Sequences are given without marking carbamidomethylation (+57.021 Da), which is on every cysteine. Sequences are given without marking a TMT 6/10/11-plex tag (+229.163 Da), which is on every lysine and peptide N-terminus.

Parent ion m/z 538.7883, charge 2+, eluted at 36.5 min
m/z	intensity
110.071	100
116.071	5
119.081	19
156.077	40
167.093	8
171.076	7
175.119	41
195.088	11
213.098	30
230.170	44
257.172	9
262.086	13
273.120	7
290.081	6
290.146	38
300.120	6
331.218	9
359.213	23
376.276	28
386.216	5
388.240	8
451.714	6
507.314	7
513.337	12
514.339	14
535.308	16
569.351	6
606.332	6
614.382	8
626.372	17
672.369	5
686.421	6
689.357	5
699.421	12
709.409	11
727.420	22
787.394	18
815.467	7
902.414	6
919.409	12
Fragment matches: 110.071 -> imm H | 156.077 -> y1+ | 195.088 -> y2-H2O+ | 213.098 -> y2+ | 230.170 -> intact tag | 331.218 -> a1+ | 359.213 -> b1+ | 569.351 -> b3+ | 626.372 -> b4+ | 699.421 -> a5+ | 709.409 -> b5-H2O+ | 727.420 -> b5+
Proposed sequence: EPLGTHGH
Certainty: secure, 99%
Mods: only the fixed ones
Monoisotopic mass: 1075.5613 Da
Explained intensity: 50%
Bonds covered: 6 of 7
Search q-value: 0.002
Protein's organism: Homo sapiens
Cleavage: one end was not made by the enzyme

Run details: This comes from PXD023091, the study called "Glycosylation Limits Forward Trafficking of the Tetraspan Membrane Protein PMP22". Source species: Homo sapiens. Sample details: strain: HEK293; material: cell lysate; treatment: anti-myc co-immunoprecipitation (PMP22 bait); extract: anti-myc immunoprecipitate; method: TMT 6-plex, MudPIT LC-MS/MS. Digestion: trypsin. Spectra were acquired by HCD fragmentation.